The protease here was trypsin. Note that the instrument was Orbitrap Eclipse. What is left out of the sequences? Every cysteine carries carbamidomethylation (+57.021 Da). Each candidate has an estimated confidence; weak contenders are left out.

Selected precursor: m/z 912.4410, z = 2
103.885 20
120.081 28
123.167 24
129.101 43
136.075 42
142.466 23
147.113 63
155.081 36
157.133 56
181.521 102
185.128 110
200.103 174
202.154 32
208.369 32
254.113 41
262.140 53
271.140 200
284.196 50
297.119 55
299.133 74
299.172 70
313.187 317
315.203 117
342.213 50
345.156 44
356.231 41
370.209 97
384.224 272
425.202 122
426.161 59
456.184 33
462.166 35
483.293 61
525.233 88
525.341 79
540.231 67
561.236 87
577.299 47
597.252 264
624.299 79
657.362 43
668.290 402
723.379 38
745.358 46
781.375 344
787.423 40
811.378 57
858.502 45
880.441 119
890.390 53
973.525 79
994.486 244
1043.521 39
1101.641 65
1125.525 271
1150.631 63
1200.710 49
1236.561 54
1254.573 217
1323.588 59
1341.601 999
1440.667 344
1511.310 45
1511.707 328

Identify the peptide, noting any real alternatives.
IAQAVSEMNVLAGDYDK, 90%

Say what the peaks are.
147.113 -> y1, 262.140 -> y2, 425.202 -> y3, 540.231 -> y4, 597.252 -> y5, 668.290 -> y6, 781.375 -> y7, 880.441 -> y8, 994.486 -> y9, 1125.525 -> y10, 1254.573 -> y11, 1341.601 -> y12, 1440.667 -> y13, 1511.707 -> y14, 185.128 -> b2, 313.187 -> b3, 384.224 -> b4, 483.293 -> b5, 1043.521 -> b10, 129.101 -> y1-H2O, 1236.561 -> y11-H2O, 1323.588 -> y12-H2O, 811.378 -> y15-H2O++, 157.133 -> a2, 356.231 -> a4, 200.103 -> AQ internal, 271.140 -> AQA internal, 284.196 -> VLA internal, 299.172 -> QAV internal, 370.209 -> AQAV internal, 462.166 -> SEMN internal, 136.075 -> Y immonium

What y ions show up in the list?
y1, y2, y3, y4, y5, y6, y7, y8, y9, y10, y11, y12, y13 and y14.

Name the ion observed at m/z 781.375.
m/z 781.375 is due to y7, that is, the last 7 residues (LAGDYDK), charge 1+.

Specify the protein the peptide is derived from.
Inner membrane complex protein IMC2A (IMC2A, S8G6H2), residues 872 to 888.

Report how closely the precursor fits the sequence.
Expected m/z 912.4458; deviation -5.3 ppm.